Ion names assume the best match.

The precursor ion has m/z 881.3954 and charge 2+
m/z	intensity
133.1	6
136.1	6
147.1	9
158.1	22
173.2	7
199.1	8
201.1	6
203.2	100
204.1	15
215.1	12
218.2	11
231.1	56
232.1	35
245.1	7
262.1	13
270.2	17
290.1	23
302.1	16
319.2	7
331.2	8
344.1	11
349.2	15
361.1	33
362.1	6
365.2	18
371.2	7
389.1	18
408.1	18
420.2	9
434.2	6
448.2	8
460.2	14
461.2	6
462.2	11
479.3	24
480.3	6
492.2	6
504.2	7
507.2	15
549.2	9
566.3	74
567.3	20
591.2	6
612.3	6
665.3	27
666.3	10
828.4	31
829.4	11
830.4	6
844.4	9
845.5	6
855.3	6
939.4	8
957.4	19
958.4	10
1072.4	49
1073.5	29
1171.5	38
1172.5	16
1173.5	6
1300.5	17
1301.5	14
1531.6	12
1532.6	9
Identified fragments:
203.2 → a2+
566.3 → y5+
231.1 → b2+
1072.4 → y9+
1171.5 → y10+
828.4 → y7+
1073.5 → y9+ M+1
665.3 → y6+
479.3 → y4+
567.3 → y5+ M+1
957.4 → y8+
365.2 → y3+
1300.5 → y11+
1172.5 → y10+ M+1
302.1 → b3+
1301.5 → y11+ M+1
1531.6 → y13+
218.2 → y2+
462.2 → b4+
829.4 → y7+ M+1
666.3 → y6+ M+1
958.4 → y8+ M+1
549.2 → y5-NH3+
147.1 → y1+
1532.6 → y13+ M+1
939.4 → y8-H2O+
201.1 → y2-NH3+
591.2 → b5+
136.1 → Imm-Y
434.2 → a4+
480.3 → y4+ M+1
Match: MVAC[+57.0215]EVDEYVSNFAK (0.99)
Modified residues: carbamidomethylation on C4
Monoisotopic mass: 1760.7750 Da
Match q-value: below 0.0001
Species: Trichodesmium erythraeum
Order taken from the database: M1-V2

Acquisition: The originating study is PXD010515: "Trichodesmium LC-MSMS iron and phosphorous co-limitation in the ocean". The sample derives from Trichodesmium erythraeum IMS101. Sample conditions: strain: IMS101. Digestion protease: trypsin. Mass spectrometer: Orbitrap Fusion. Low-resolution MS/MS; allow 0.5 m/z on fragment masses.